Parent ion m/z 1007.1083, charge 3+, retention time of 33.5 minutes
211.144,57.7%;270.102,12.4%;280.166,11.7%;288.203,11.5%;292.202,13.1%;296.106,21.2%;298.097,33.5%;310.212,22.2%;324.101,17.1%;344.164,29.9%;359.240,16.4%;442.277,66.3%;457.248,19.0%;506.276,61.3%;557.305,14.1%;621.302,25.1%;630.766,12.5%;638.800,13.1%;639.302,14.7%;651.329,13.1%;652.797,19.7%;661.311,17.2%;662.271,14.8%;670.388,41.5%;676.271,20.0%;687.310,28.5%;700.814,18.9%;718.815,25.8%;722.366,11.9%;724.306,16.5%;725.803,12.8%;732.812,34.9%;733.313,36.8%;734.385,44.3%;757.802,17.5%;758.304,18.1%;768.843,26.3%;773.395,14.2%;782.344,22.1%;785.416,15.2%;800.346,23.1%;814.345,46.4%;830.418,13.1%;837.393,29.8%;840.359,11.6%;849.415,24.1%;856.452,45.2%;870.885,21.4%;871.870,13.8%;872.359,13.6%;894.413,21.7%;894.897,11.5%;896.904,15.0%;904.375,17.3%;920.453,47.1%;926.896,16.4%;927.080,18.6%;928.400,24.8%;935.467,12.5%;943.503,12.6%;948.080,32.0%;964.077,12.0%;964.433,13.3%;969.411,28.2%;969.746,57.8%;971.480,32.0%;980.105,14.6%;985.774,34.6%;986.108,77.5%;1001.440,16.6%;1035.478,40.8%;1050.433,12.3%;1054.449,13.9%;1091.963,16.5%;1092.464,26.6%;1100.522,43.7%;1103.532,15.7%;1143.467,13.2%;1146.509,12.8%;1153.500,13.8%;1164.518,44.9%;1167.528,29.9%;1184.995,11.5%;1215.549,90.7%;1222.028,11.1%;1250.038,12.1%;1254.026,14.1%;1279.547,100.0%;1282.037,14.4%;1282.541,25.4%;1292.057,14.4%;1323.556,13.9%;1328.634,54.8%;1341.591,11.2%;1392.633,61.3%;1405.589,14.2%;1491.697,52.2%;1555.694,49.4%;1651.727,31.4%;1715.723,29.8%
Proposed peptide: IPVM[Oxidation]GHADGIC[Carbamidomethyl]HC[Carbamidomethyl]YIDEDADIDM[Oxidation]AIR (confidence 0.99)
Formula: C125H195N35O44S4
Mass error: +1.7 ppm
Bond coverage: 22 of 25
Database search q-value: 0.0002
Organism: Acetivibrio thermocellus
Stretches of unproven order: G5-H6, I10-C11, I25-R26
What each peak is:
288.20,y2
359.24,y3
506.28,y4
621.30,y5
734.39,y6
849.42,y7
920.45,y8
1035.48,y9
1164.52,y10
1279.55,y11
1392.63,y12
1555.69,y13
1715.72,y14
926.90,y15++
1091.96,y18++
1185.00,y20++
1282.04,y22++
969.41,y25+++
211.14,b2
310.21,b3
457.25,b4
651.33,b6
722.37,b7
837.39,b8
894.41,b9
1167.53,b11
652.80,b12++
732.81,b13++
814.35,b14++
870.89,b15++
928.40,b16++
1050.43,b18++
1143.47,b20++
442.28,y4-CH4SO
557.31,y5-CH4SO
670.39,y6-CH4SO
785.42,y7-CH4SO
856.45,y8-CH4SO
971.48,y9-CH4SO
1100.52,y10-CH4SO
1146.51,y10-H2O
1215.55,y11-CH4SO
1328.63,y12-CH4SO
1491.70,y13-CH4SO
1651.73,y14-CH4SO
894.90,y15-CH4SO++
1054.45,y17-H2O++
1250.04,y22-CH4SO++
292.20,b3-H2O
773.40,b8-CH4SO
830.42,b9-CH4SO
943.50,b10-CH4SO
1103.53,b11-CH4SO
985.77,precursor-CH4SO+++
1001.44,precursor-NH3+++
270.10,int C[Carbamidomethyl]H-CO
296.11,int C[Carbamidomethyl]Y-CO
298.10,int C[Carbamidomethyl]H
324.10,int C[Carbamidomethyl]Y
344.16,int PVM[Oxidation]
733.31,b13++ isotope
969.75,y25+++ isotope
986.11,precursor-CH4SO+++ isotope
1092.46,y18++ isotope
1282.54,y22++ isotope

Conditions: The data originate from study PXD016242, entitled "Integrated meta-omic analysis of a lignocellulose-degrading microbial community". Sample details: organism: SEM1b microbial consortium (Ruminiclostridium thermocellum, Coprothermobacter proteolyticus, Methanothermobacter thermautotrophicus and others); material: cells from culture; medium: spruce cellulose medium; time: 23 h. The protease here was trypsin. Measured on Q Exactive (HCD).